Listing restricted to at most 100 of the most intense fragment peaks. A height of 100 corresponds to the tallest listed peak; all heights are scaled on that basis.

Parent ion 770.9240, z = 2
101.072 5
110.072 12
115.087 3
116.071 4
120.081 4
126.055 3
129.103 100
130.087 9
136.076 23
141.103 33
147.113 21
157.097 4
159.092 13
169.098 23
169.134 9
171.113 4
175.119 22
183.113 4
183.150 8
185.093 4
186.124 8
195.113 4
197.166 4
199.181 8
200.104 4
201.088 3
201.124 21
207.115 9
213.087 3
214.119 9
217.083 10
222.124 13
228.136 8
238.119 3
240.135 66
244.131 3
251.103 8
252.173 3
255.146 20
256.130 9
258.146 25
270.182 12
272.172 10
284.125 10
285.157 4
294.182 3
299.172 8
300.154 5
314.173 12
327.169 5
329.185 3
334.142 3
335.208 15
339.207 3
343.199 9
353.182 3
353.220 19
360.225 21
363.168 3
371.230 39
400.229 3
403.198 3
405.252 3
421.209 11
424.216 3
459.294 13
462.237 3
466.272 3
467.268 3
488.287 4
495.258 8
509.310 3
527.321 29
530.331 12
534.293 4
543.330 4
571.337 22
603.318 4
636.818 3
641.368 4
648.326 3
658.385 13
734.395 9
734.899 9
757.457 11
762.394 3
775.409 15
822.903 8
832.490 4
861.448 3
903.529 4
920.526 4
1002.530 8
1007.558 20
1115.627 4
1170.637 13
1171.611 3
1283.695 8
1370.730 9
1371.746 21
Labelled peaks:
147.113: y1 +K
360.225: y3 +NV
459.294: y4 +V
530.331: y5 +A
658.385: y6 +Q
757.457: y7 +V
920.526: y8 +Y
1007.558: y9 +S
1283.695: y11 +LY
258.146: b2 +EK
371.230: b3 +L
534.293: b4 +Y
129.103: y1-H2O
130.087: y1-NH3
343.199: y3-NH3
641.368: y6-NH3
240.135: b2-H2O
353.220: b3-H2O
603.318: b5-H2O
285.157: int. AVN
299.172: int. VQA
405.252: int. KLY
462.237: int. YVQA
101.072: immonium Q
136.076: immonium Y
Best hit: EKLYSYVQAVNVK
Confidence: 99%
Modified residues: none; Matched intensity: 42%; Bond coverage: 10 of 12; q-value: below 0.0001; Species: Neurospora crassa; Measured neutral mass: 1539.833 Da

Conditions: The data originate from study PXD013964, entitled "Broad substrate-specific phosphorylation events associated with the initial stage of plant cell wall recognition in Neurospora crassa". The specimen is from Neurospora crassa. Experimental condition: strain: FGSC 2489; genotype: wild type; medium: Vogel's salts, pre-grown on 2% sucrose; treatment: cellobiose; dose: 0.5%; time: 2 minute. Proteins were digested with trypsin. The instrument in this experiment was Q Exactive.